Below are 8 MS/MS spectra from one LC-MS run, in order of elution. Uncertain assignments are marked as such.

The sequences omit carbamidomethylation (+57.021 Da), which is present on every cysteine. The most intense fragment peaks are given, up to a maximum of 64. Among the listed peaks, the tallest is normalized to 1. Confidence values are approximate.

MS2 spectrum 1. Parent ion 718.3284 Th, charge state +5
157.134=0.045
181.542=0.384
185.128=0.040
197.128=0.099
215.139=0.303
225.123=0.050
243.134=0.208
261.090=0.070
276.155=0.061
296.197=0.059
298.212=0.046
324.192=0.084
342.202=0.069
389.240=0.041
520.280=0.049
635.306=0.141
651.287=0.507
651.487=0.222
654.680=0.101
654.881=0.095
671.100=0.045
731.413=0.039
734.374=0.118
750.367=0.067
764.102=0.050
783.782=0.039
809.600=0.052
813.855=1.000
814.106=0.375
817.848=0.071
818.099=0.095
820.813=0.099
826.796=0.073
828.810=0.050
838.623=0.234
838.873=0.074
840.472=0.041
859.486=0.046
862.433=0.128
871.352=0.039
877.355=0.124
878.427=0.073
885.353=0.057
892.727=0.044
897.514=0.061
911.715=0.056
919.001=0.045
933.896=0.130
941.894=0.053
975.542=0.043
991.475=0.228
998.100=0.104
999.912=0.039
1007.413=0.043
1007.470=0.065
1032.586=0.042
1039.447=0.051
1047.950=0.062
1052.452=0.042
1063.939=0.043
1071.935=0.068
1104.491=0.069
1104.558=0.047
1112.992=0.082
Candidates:
- EIVPYNMAHNAEHEACDLLM[+15.9949]EIEQVDMLEK (90%)
Bond coverage: 13 of 29
Explained peaks:
157.134=0.045 (n/a)
181.542=0.384 (n/a)
185.128=0.040 (n/a)
197.128=0.099 (n/a)
215.139=0.303 (a2)
225.123=0.050 (b2-18)
243.134=0.208 (b2)
261.090=0.070 (n/a)
276.155=0.061 (y2)
296.197=0.059 (n/a)
298.212=0.046 (n/a)
324.192=0.084 (b3-18)
342.202=0.069 (b3)
389.240=0.041 (y3)
520.280=0.049 (y4)
635.306=0.141 (y5)
651.287=0.507 (n/a)
651.487=0.222 (n/a)
654.680=0.101 (n/a)
654.881=0.095 (n/a)
671.100=0.045 (n/a)
731.413=0.039 (n/a)
734.374=0.118 (y6)
750.367=0.067 (n/a)
764.102=0.050 (n/a)
783.782=0.039 (n/a)
809.600=0.052 (n/a)
813.855=1.000 (n/a)
814.106=0.375 (n/a)
817.848=0.071 (n/a)
818.099=0.095 (n/a)
820.813=0.099 (n/a)
826.796=0.073 (n/a)
828.810=0.050 (n/a)
838.623=0.234 (n/a)
838.873=0.074 (n/a)
840.472=0.041 (n/a)
859.486=0.046 (n/a)
862.433=0.128 (y7)
871.352=0.039 (n/a)
877.355=0.124 (n/a)
878.427=0.073 (n/a)
885.353=0.057 (n/a)
892.727=0.044 (n/a)
897.514=0.061 (n/a)
911.715=0.056 (n/a)
919.001=0.045 (n/a)
933.896=0.130 (b16^2+)
941.894=0.053 (n/a)
975.542=0.043 (n/a)
991.475=0.228 (y8)
998.100=0.104 (n/a)
999.912=0.039 (n/a)
1007.413=0.043 (n/a)
1007.470=0.065 (n/a)
1032.586=0.042 (n/a)
1039.447=0.051 (b18-17^2+)
1047.950=0.062 (b18^2+)
1052.452=0.042 (n/a)
1063.939=0.043 (n/a)
1071.935=0.068 (n/a)
1104.491=0.069 (b19^2+)
1104.558=0.047 (y9)
1112.992=0.082 (n/a)

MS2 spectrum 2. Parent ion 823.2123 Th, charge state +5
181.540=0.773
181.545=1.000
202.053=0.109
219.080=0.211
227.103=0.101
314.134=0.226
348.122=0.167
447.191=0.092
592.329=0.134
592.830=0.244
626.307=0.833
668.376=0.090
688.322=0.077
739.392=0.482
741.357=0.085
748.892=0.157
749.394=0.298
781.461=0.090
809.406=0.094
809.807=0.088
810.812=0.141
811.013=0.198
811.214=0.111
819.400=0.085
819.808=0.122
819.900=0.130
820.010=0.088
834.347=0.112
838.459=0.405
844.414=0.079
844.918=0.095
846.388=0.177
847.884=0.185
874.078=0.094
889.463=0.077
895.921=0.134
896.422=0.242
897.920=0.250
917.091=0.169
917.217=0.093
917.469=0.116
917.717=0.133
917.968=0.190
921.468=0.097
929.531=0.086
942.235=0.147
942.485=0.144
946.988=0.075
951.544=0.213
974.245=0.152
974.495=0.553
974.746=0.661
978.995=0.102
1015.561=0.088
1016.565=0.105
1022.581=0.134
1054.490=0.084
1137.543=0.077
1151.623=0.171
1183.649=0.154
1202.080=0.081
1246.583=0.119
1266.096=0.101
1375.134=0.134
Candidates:
- AM[+15.9949]EVDERPTEQYSDIGGLDKQIQELVEAIVLPMNHK (90%)
Bond coverage: 13 of 35
Explained peaks:
181.540=0.773 (n/a)
181.545=1.000 (n/a)
202.053=0.109 (n/a)
219.080=0.211 (b2)
227.103=0.101 (n/a)
314.134=0.226 (n/a)
348.122=0.167 (b3)
447.191=0.092 (b4)
592.329=0.134 (n/a)
592.830=0.244 (n/a)
626.307=0.833 (y5)
668.376=0.090 (n/a)
688.322=0.077 (n/a)
739.392=0.482 (y6)
741.357=0.085 (n/a)
748.892=0.157 (n/a)
749.394=0.298 (n/a)
781.461=0.090 (n/a)
809.406=0.094 (n/a)
809.807=0.088 (n/a)
810.812=0.141 (n/a)
811.013=0.198 (n/a)
811.214=0.111 (n/a)
819.400=0.085 (n/a)
819.808=0.122 (precursor-17^5+)
819.900=0.130 (n/a)
820.010=0.088 (precursor-17^5+ isotope)
834.347=0.112 (b14^2+)
838.459=0.405 (y7)
844.414=0.079 (n/a)
844.918=0.095 (n/a)
846.388=0.177 (n/a)
847.884=0.185 (n/a)
874.078=0.094 (b23^3+)
889.463=0.077 (n/a)
895.921=0.134 (n/a)
896.422=0.242 (n/a)
897.920=0.250 (n/a)
917.091=0.169 (b24^3+)
917.217=0.093 (n/a)
917.469=0.116 (n/a)
917.717=0.133 (n/a)
917.968=0.190 (n/a)
921.468=0.097 (n/a)
929.531=0.086 (n/a)
942.235=0.147 (n/a)
942.485=0.144 (n/a)
946.988=0.075 (n/a)
951.544=0.213 (y8)
974.245=0.152 (n/a)
974.495=0.553 (n/a)
974.746=0.661 (n/a)
978.995=0.102 (n/a)
1015.561=0.088 (n/a)
1016.565=0.105 (n/a)
1022.581=0.134 (y9)
1054.490=0.084 (n/a)
1137.543=0.077 (n/a)
1151.623=0.171 (y10)
1183.649=0.154 (n/a)
1202.080=0.081 (n/a)
1246.583=0.119 (b22^2+)
1266.096=0.101 (n/a)
1375.134=0.134 (b24^2+)
Likely interfering peptide: TISHFHYTTWPDFGVPESPASFLNFLFK (4+), giving y5 668.38, y6 781.46, y8 1015.56, y10 1183.65

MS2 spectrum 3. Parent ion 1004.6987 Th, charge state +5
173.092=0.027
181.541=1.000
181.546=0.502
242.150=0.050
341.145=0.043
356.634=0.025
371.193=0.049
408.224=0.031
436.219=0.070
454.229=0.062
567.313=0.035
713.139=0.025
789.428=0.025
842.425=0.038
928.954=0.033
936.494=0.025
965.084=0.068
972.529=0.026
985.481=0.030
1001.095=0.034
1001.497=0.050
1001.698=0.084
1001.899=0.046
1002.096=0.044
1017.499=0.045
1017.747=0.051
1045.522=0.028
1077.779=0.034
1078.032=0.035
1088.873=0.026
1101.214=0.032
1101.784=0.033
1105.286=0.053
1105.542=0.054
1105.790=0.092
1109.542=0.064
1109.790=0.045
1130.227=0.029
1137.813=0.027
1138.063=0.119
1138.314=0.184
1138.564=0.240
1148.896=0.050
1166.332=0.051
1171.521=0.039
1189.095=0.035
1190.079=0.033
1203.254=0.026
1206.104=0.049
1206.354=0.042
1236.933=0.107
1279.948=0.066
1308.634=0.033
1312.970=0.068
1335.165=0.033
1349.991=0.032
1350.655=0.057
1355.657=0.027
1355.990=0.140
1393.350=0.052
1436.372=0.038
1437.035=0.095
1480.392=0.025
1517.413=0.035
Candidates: no confident match

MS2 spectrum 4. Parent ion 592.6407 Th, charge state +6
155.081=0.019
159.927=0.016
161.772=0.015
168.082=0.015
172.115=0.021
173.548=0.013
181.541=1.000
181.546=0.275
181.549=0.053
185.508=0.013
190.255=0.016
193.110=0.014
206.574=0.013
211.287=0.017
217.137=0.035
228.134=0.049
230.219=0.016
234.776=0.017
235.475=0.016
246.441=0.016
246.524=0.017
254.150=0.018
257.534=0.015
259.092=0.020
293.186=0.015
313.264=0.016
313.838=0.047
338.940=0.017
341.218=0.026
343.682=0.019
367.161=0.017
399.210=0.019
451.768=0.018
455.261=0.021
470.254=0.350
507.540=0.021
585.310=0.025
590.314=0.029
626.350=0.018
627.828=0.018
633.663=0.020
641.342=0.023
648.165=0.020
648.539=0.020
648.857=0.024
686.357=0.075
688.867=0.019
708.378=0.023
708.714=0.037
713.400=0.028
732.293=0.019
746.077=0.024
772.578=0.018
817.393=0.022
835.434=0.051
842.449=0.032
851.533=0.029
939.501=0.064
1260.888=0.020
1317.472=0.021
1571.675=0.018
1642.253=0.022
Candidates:
- LNIGDLQVTKETIEDVEEMLNNLPGVTSVHSR (90%)
Bond coverage: 10 of 31
Explained peaks:
155.081=0.019 (n/a)
159.927=0.016 (n/a)
161.772=0.015 (n/a)
168.082=0.015 (n/a)
172.115=0.021 (n/a)
173.548=0.013 (n/a)
181.541=1.000 (n/a)
181.546=0.275 (n/a)
181.549=0.053 (n/a)
185.508=0.013 (n/a)
190.255=0.016 (n/a)
193.110=0.014 (n/a)
206.574=0.013 (n/a)
211.287=0.017 (n/a)
217.137=0.035 (n/a)
228.134=0.049 (b2)
230.219=0.016 (n/a)
234.776=0.017 (n/a)
235.475=0.016 (n/a)
246.441=0.016 (n/a)
246.524=0.017 (n/a)
254.150=0.018 (PGV internal)
257.534=0.015 (n/a)
259.092=0.020 (n/a)
293.186=0.015 (n/a)
313.264=0.016 (n/a)
313.838=0.047 (y9^3+)
338.940=0.017 (n/a)
341.218=0.026 (b3)
343.682=0.019 (y6^2+)
367.161=0.017 (n/a)
399.210=0.019 (y3)
451.768=0.018 (n/a)
455.261=0.021 (LNNL internal)
470.254=0.350 (y9^2+)
507.540=0.021 (n/a)
585.310=0.025 (y5)
590.314=0.029 (n/a)
626.350=0.018 (b6)
627.828=0.018 (n/a)
633.663=0.020 (n/a)
641.342=0.023 (n/a)
648.165=0.020 (n/a)
648.539=0.020 (n/a)
648.857=0.024 (n/a)
686.357=0.075 (y6)
688.867=0.019 (y13-17^2+)
708.378=0.023 (n/a)
708.714=0.037 (n/a)
713.400=0.028 (b13^2+)
732.293=0.019 (n/a)
746.077=0.024 (n/a)
772.578=0.018 (n/a)
817.393=0.022 (n/a)
835.434=0.051 (b15^2+)
842.449=0.032 (y8)
851.533=0.029 (n/a)
939.501=0.064 (y9)
1260.888=0.020 (n/a)
1317.472=0.021 (n/a)
1571.675=0.018 (n/a)
1642.253=0.022 (n/a)

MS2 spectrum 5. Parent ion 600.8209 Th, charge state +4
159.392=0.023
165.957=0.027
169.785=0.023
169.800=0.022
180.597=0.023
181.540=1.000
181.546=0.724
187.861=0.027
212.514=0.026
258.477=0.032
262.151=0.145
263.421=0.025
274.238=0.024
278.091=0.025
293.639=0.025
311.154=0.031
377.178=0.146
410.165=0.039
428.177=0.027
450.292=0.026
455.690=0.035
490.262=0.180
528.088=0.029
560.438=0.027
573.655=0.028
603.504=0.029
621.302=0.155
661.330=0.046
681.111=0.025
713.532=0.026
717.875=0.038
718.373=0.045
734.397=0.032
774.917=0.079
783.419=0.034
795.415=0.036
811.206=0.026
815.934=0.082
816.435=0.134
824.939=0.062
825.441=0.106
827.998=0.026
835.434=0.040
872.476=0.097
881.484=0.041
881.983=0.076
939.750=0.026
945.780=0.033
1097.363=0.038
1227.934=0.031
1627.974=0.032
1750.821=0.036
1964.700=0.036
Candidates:
- EASTGVLKDLMHGLITLMLDSR (90%)
Bond coverage: 5 of 21
Explained peaks:
159.392=0.023 (n/a)
165.957=0.027 (n/a)
169.785=0.023 (n/a)
169.800=0.022 (n/a)
180.597=0.023 (n/a)
181.540=1.000 (n/a)
181.546=0.724 (n/a)
187.861=0.027 (n/a)
212.514=0.026 (n/a)
258.477=0.032 (n/a)
262.151=0.145 (y2)
263.421=0.025 (n/a)
274.238=0.024 (n/a)
278.091=0.025 (n/a)
293.639=0.025 (n/a)
311.154=0.031 (y5^2+)
377.178=0.146 (y3)
410.165=0.039 (n/a)
428.177=0.027 (b5-18)
450.292=0.026 (n/a)
455.690=0.035 (n/a)
490.262=0.180 (y4)
528.088=0.029 (n/a)
560.438=0.027 (n/a)
573.655=0.028 (n/a)
603.504=0.029 (n/a)
621.302=0.155 (y5)
661.330=0.046 (b13-18^2+)
681.111=0.025 (n/a)
713.532=0.026 (n/a)
717.875=0.038 (b14-18^2+)
718.373=0.045 (b14-17^2+)
734.397=0.032 (n/a)
774.917=0.079 (n/a)
783.419=0.034 (b15^2+)
795.415=0.036 (n/a)
811.206=0.026 (n/a)
815.934=0.082 (n/a)
816.435=0.134 (n/a)
824.939=0.062 (b16-18^2+)
825.441=0.106 (b16-18^2+ isotope)
827.998=0.026 (n/a)
835.434=0.040 (y7)
872.476=0.097 (n/a)
881.484=0.041 (b17-18^2+)
881.983=0.076 (b17-18^2+ isotope)
939.750=0.026 (n/a)
945.780=0.033 (n/a)
1097.363=0.038 (n/a)
1227.934=0.031 (n/a)
1627.974=0.032 (n/a)
1750.821=0.036 (n/a)
1964.700=0.036 (n/a)

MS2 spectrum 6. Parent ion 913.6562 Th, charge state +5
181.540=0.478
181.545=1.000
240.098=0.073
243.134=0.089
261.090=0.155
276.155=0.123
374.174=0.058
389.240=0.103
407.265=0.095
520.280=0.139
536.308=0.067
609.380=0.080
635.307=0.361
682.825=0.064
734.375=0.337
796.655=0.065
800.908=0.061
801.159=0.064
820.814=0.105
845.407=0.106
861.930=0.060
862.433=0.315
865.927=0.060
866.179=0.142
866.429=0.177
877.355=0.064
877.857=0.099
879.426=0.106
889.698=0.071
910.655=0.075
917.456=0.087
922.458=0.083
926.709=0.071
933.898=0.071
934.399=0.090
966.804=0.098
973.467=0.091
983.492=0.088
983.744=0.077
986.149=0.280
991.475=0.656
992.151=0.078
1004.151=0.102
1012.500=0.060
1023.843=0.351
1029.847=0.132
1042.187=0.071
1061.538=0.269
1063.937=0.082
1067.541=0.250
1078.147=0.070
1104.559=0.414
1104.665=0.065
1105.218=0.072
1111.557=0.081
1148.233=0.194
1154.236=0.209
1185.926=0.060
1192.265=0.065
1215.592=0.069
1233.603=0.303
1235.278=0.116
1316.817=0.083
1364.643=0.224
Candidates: unassigned

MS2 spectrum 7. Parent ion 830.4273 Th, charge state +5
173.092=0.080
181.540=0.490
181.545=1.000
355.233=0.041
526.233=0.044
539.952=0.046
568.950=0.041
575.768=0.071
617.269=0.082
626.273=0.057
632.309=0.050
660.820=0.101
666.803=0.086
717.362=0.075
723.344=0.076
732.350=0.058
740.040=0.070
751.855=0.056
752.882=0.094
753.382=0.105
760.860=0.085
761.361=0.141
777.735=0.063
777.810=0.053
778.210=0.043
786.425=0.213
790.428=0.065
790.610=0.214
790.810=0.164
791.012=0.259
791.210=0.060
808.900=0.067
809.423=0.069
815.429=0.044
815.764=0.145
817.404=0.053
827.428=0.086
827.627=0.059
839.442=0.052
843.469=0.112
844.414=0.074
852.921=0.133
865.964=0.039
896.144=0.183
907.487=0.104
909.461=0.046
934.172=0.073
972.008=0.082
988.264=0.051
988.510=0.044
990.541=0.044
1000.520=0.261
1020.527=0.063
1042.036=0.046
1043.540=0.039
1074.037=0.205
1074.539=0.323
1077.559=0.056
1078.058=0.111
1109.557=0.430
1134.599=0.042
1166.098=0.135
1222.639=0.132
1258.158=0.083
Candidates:
- EAPADM[+15.9949]GAHQGVAVLGIALIAM[+15.9949]GEEIGAEMALRTFGHLLR (90%)
Bond coverage: 12 of 39
Explained peaks:
173.092=0.080 (a2)
181.540=0.490 (n/a)
181.545=1.000 (n/a)
355.233=0.041 (LGIA internal)
526.233=0.044 (n/a)
539.952=0.046 (n/a)
568.950=0.041 (n/a)
575.768=0.071 (n/a)
617.269=0.082 (b13-18^2+)
626.273=0.057 (b13^2+)
632.309=0.050 (n/a)
660.820=0.101 (n/a)
666.803=0.086 (b14-18^2+)
717.362=0.075 (n/a)
723.344=0.076 (b15-18^2+)
732.350=0.058 (b15^2+)
740.040=0.070 (y20^3+)
751.855=0.056 (b16-18^2+)
752.882=0.094 (n/a)
753.382=0.105 (n/a)
760.860=0.085 (b16^2+)
761.361=0.141 (b16^2+ isotope)
777.735=0.063 (y21^3+)
777.810=0.053 (n/a)
778.210=0.043 (n/a)
786.425=0.213 (y14^2+)
790.428=0.065 (n/a)
790.610=0.214 (n/a)
790.810=0.164 (n/a)
791.012=0.259 (n/a)
791.210=0.060 (n/a)
808.900=0.067 (n/a)
809.423=0.069 (n/a)
815.429=0.044 (y22^3+)
815.764=0.145 (n/a)
817.404=0.053 (b17^2+)
827.428=0.086 (n/a)
827.627=0.059 (n/a)
839.442=0.052 (n/a)
843.469=0.112 (n/a)
844.414=0.074 (b18-17^2+)
852.921=0.133 (b18^2+)
865.964=0.039 (n/a)
896.144=0.183 (n/a)
907.487=0.104 (y16^2+)
909.461=0.046 (b19^2+)
934.172=0.073 (n/a)
972.008=0.082 (y17^2+)
988.264=0.051 (n/a)
988.510=0.044 (n/a)
990.541=0.044 (n/a)
1000.520=0.261 (y18^2+)
1020.527=0.063 (n/a)
1042.036=0.046 (y19-64^2+)
1043.540=0.039 (n/a)
1074.037=0.205 (y19^2+)
1074.539=0.323 (y19^2+ isotope)
1077.559=0.056 (y20-64^2+)
1078.058=0.111 (y20-64^2+ isotope)
1109.557=0.430 (y20^2+)
1134.599=0.042 (n/a)
1166.098=0.135 (y21^2+)
1222.639=0.132 (y22^2+)
1258.158=0.083 (y23^2+)

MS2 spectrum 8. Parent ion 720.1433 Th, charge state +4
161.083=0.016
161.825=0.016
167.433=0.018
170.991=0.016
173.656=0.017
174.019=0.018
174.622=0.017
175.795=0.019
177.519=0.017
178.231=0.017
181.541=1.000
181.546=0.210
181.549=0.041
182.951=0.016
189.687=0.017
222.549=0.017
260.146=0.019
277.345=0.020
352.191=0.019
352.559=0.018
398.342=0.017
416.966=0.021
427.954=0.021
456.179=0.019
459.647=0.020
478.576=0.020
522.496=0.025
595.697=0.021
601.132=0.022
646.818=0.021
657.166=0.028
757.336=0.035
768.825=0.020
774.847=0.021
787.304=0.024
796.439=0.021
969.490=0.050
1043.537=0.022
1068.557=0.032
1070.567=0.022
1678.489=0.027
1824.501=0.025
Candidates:
- AASTPLLPEVEAYLQLLVVIFMMNSK (60%)
- another sequence or form (40%)
Explained peaks:
161.083=0.016 (n/a)
161.825=0.016 (n/a)
167.433=0.018 (n/a)
170.991=0.016 (n/a)
173.656=0.017 (n/a)
174.019=0.018 (n/a)
174.622=0.017 (n/a)
175.795=0.019 (n/a)
177.519=0.017 (n/a)
178.231=0.017 (n/a)
181.541=1.000 (n/a)
181.546=0.210 (n/a)
181.549=0.041 (n/a)
182.951=0.016 (n/a)
189.687=0.017 (n/a)
222.549=0.017 (n/a)
260.146=0.019 (n/a)
277.345=0.020 (n/a)
352.191=0.019 (n/a)
352.559=0.018 (n/a)
398.342=0.017 (n/a)
416.966=0.021 (n/a)
427.954=0.021 (n/a)
456.179=0.019 (n/a)
459.647=0.020 (n/a)
478.576=0.020 (n/a)
522.496=0.025 (n/a)
595.697=0.021 (n/a)
601.132=0.022 (n/a)
646.818=0.021 (n/a)
657.166=0.028 (n/a)
757.336=0.035 (y6)
768.825=0.020 (n/a)
774.847=0.021 (n/a)
787.304=0.024 (n/a)
796.439=0.021 (n/a)
969.490=0.050 (y8)
1043.537=0.022 (n/a)
1068.557=0.032 (y9)
1070.567=0.022 (n/a)
1678.489=0.027 (n/a)
1824.501=0.025 (n/a)

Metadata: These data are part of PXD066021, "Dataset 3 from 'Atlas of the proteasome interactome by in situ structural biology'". The sample was prepared from Homo sapiens. The sample: strain: HCT116; material: cells; genotype: RPN11 biotin-TEV tagged knock-in; treatment: in situ SDA UV crosslinking. Enzyme used for proteolysis: trypsin. Spectrometer: Orbitrap Eclipse.